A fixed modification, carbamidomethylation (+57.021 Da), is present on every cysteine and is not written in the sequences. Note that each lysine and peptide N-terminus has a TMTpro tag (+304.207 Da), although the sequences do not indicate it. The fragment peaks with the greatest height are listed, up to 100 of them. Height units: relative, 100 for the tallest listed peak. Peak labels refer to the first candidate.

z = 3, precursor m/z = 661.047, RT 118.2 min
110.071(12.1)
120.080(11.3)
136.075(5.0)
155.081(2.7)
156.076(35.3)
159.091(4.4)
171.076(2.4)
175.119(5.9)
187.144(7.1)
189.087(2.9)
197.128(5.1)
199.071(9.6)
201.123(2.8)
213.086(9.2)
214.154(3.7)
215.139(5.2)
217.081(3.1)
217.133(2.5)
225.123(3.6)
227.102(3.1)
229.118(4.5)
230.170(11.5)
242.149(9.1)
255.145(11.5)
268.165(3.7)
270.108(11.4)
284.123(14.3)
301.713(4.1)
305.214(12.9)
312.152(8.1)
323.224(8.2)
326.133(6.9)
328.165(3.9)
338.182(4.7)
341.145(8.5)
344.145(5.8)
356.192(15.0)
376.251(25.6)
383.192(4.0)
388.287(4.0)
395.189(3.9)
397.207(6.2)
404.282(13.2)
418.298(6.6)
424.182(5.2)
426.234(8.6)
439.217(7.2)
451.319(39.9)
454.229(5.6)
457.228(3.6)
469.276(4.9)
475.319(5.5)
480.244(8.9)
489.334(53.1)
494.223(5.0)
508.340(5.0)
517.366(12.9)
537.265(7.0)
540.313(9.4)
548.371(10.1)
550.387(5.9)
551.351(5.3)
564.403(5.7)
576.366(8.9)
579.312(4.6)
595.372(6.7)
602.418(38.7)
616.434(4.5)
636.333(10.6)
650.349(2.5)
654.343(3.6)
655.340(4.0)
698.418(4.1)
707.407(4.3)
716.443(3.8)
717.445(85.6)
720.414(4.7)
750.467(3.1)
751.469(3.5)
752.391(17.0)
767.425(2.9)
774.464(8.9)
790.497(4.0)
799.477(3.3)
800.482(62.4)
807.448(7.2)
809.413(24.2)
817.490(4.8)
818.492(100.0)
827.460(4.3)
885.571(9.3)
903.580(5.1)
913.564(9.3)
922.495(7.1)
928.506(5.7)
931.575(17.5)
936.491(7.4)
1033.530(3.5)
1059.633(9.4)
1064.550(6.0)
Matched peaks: 110.071 H immonium; 155.081 internal-GP; 156.076 y1; 187.144 internal-TL-CO; 189.087 internal-DT-CO; 197.128 internal-TL-H2O; 199.071 internal-DT-H2O; 201.123 internal-TV; 213.086 internal-PD; 214.154 internal-LQ-CO; 215.139 internal-TL; 217.081 internal-DT; 229.118 internal-LD; 242.149 internal-LQ; 255.145 y2; 268.165 internal-LGP; 270.108 internal-GPD; 284.123 internal-PDA; 305.214 intact tag; 338.182 y3-H2O; 341.145 internal-GPDA; 356.192 y3; 376.251 b1; 383.192 internal-LGPD; 397.207 internal-PDAL; 469.276 y4; 489.334 b2; 540.313 y5; 602.418 b3; 655.340 y6; 717.445 b4; 752.391 y7; 790.497 a5; 800.482 b5-H2O; 809.413 y8; 818.492 b5; 903.580 a6; 913.564 b6-H2O; 922.495 y9; 931.575 b6; 1033.530 y10-NH3; 1059.633 b7
Leading candidate: ALLDTLQLGPDALTVH
Posterior probability: 99%
Competing matches: none
Share of listed intensity explained: 64%
Cleavages seen: 15 of 15
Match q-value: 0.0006
Observed mass: 1980.119 Da

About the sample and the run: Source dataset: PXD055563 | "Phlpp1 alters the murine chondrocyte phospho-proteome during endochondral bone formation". Organism(s): Mus musculus. Sample details: material: chondrocytes; extract: total protein (unenriched); fraction: 11. enzyme=trypsin. Recorded on Orbitrap Fusion Lumos.